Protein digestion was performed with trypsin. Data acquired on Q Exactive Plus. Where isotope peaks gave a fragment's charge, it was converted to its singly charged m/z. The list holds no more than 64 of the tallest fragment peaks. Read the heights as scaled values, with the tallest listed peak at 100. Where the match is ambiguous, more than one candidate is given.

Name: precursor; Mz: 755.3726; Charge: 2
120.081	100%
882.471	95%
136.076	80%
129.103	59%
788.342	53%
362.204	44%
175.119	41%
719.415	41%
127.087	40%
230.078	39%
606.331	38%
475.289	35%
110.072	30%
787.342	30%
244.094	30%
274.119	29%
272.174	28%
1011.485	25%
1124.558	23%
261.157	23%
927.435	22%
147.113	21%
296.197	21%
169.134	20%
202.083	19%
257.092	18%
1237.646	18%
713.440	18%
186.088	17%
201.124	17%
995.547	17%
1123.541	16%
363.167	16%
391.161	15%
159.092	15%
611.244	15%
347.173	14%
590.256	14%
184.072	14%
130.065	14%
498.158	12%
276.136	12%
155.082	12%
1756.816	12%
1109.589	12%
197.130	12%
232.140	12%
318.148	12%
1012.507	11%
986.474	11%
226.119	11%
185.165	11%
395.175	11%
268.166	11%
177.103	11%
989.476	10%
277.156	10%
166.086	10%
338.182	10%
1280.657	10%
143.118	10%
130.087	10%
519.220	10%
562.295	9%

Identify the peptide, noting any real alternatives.
NDGNNLYLMLTNK (secure)

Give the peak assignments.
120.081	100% [n/a]
882.471	95% [y7+]
136.076	80% [immonium Y]
129.103	59% [y1-H2O+]
788.342	53% [n/a]
362.204	44% [y3+]
175.119	41% [n/a]
719.415	41% [y6+]
127.087	40% [n/a]
230.078	39% [b2+]
606.331	38% [y5+]
475.289	35% [y4+]
110.072	30% [n/a]
787.342	30% [n/a]
244.094	30% [n/a]
274.119	29% [n/a]
272.174	28% [n/a]
1011.485	25% [n/a]
1124.558	23% [n/a]
261.157	23% [y2+]
927.435	22% [n/a]
147.113	21% [y1+]
296.197	21% [n/a]
169.134	20% [n/a]
202.083	19% [a2+]
257.092	18% [n/a]
1237.646	18% [n/a]
713.440	18% [n/a]
186.088	17% [n/a]
201.124	17% [n/a]
995.547	17% [n/a]
1123.541	16% [n/a]
363.167	16% [n/a]
391.161	15% [n/a]
159.092	15% [n/a]
611.244	15% [b6-NH3+]
347.173	14% [n/a]
590.256	14% [n/a]
184.072	14% [n/a]
130.065	14% [n/a]
498.158	12% [b5-NH3+]
276.136	12% [n/a]
155.082	12% [n/a]
1756.816	12% [n/a]
1109.589	12% [n/a]
197.130	12% [n/a]
232.140	12% [n/a]
318.148	12% [n/a]
1012.507	11% [n/a]
986.474	11% [n/a]
226.119	11% [n/a]
185.165	11% [n/a]
395.175	11% [n/a]
268.166	11% [n/a]
177.103	11% [n/a]
989.476	10% [n/a]
277.156	10% [n/a]
166.086	10% [n/a]
338.182	10% [n/a]
1280.657	10% [y11+]
143.118	10% [n/a]
130.087	10% [y1-NH3+]
519.220	10% [n/a]
562.295	9% [n/a]

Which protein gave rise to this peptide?
Phage tail fiber protein (pCY-CTX_077, A0A168QHK8), residues 1010 to 1022; the same sequence is also encoded elsewhere (other genes: 1).